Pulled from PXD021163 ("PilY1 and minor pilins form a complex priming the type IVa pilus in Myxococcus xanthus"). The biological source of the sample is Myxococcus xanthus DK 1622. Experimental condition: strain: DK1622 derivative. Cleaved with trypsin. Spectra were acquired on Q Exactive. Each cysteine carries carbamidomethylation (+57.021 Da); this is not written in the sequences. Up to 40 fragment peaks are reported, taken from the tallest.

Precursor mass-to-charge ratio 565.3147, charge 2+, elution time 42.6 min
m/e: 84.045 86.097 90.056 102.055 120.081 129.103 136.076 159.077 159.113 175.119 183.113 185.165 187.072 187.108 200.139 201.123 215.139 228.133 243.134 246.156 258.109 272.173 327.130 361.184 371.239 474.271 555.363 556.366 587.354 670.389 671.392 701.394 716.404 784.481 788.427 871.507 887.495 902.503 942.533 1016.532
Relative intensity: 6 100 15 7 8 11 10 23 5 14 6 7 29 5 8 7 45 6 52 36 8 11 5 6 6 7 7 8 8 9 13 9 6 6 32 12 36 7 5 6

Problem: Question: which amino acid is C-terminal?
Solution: That is arginine (R).

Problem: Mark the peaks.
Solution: y1 +R = 175.12, y2 +A = 246.16, y3 +D = 361.18, y4 +L = 474.27, y5 +L = 587.35, y6 +N = 701.39, y7 +S = 788.43, y8 +V = 887.50, y9 +E = 1016.53, b2 +LE = 243.13, a2 = 215.14, DA-CO internal = 159.08, VS-CO internal = 159.11, DA internal = 187.07, VS internal = 187.11, NL-CO internal = 200.14, NL internal = 228.13, imm. E-H2O = 84.05, imm. L/I = 86.10, imm. E = 102.06

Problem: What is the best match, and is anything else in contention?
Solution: LEVSNLLDAR
Match confidence: confident, 99%
Could also be: none close

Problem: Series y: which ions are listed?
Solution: y1, y2, y3, y4, y5, y6, y7, y8 and y9.

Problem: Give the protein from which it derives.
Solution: TonB-dependent receptor (MXAN_7331, Q1CVX9), residues 752 to 761.

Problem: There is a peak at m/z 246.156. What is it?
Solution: The peak at m/z 246.156 is the ion y2, which here means the last 2 residues (AR), charge 1+.